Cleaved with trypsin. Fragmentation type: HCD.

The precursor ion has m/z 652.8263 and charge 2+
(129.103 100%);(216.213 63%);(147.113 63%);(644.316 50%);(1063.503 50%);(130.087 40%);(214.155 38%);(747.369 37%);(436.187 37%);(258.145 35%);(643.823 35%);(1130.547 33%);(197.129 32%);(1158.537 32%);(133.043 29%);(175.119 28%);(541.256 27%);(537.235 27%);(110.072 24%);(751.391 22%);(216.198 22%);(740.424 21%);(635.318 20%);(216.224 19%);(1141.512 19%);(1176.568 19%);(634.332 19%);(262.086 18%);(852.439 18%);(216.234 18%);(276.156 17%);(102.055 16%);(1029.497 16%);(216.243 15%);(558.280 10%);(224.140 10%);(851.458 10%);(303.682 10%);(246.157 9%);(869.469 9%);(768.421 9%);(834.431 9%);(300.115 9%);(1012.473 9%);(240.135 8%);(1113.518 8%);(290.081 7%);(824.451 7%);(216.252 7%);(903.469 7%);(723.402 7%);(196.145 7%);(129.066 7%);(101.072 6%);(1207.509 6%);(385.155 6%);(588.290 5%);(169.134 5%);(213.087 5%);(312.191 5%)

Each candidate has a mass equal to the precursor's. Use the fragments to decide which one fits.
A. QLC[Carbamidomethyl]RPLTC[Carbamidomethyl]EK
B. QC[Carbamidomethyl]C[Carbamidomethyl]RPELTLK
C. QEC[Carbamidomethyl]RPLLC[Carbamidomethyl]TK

A, sequence QLC[Carbamidomethyl]RPLTC[Carbamidomethyl]EK. b and y ions matched to peaks: 12 for A, 3 for B and 3 for C.

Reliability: confident, 99%
Fragment ions:
y1 147.11
y2 276.16
y3 436.19
y4 537.24
y6 747.37
y7 903.47
y8 1063.50
b4 558.28
b6 768.42
b7 869.47
b8 1029.50
b9 1158.54
y1-H2O 129.10
y1-NH3 130.09
y2-H2O 258.15
b2-H2O 224.14
b3-NH3 385.16
b4-NH3 541.26
b6-NH3 751.39
b7-H2O 851.46
b7-NH3 852.44
b8-NH3 1012.47
b9-NH3 1141.51
a1 101.07
a2 214.16
a6 740.42
a9 1130.55
prec-H2O^2 643.82
prec-NH3^2 644.32
TC[Carbamidomethyl] internal 262.09
C[Carbamidomethyl]E internal 290.08
PLT internal 312.19
imm. E 102.06
imm. C(cam) 133.04